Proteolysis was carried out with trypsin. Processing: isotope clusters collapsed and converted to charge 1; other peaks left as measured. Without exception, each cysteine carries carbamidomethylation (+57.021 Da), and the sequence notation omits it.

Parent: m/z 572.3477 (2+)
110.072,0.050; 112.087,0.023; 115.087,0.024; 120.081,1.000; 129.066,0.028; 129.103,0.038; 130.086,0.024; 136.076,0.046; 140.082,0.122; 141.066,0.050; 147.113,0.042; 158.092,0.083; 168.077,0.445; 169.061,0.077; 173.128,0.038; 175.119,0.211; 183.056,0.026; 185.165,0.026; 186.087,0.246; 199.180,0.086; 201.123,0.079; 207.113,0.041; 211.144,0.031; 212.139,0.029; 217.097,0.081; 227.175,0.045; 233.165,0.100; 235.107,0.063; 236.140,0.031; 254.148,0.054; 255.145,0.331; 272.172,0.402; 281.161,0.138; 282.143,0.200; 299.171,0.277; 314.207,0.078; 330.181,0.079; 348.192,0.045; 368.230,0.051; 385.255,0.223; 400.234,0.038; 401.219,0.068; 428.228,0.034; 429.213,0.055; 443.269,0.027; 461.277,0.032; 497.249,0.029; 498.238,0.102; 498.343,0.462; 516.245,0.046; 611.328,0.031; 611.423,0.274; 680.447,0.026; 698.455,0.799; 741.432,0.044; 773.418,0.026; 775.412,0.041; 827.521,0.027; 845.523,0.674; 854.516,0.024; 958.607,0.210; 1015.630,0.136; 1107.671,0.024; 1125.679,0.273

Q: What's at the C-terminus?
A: Arginine, R.

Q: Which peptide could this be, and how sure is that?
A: QGLFSILLPR
Match probability: 0.99

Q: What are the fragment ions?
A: 112.087 is imm. R-NH3, 120.081 is imm. F, 158.092 is a2, 168.077 is b2-H2O, 169.061 is b2-NH3, 173.128 is int. SI-CO, 175.119 is y1, 186.087 is b2, 199.180 is int. IL-CO, 201.123 is int. SI, 207.113 is int. FS-CO, 211.144 is int. LP, 217.097 is int. FS-H2O, 227.175 is int. IL, 235.107 is int. FS, 255.145 is y2-NH3, 272.172 is y2, 281.161 is b3-H2O, 282.143 is b3-NH3, 299.171 is b3, 314.207 is int. SIL, 330.181 is int. LFS-H2O, 348.192 is int. LFS, 368.230 is y3-NH3, 385.255 is y3, 428.228 is b4-H2O, 429.213 is b4-NH3, 461.277 is int. LFSI, 498.343 is y4, 516.245 is b5-NH3, 611.423 is y5, 680.447 is y6-H2O, 698.455 is y6, 741.432 is b7-H2O, 827.521 is y7-H2O, 845.523 is y7, 854.516 is b8-H2O, 958.607 is y8, 1015.630 is y9

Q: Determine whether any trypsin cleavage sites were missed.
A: Missed cleavages: none.

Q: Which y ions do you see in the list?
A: y1, y2, y3, y4, y5, y6, y7, y8 and y9.

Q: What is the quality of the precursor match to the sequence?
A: The mass error is -0.3 ppm, as the calculated m/z is 572.3479.

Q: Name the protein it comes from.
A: SFRICE_001244 (LOC118271247, A0A2H1V8B2, Spodoptera frugiperda), residues 137 to 146.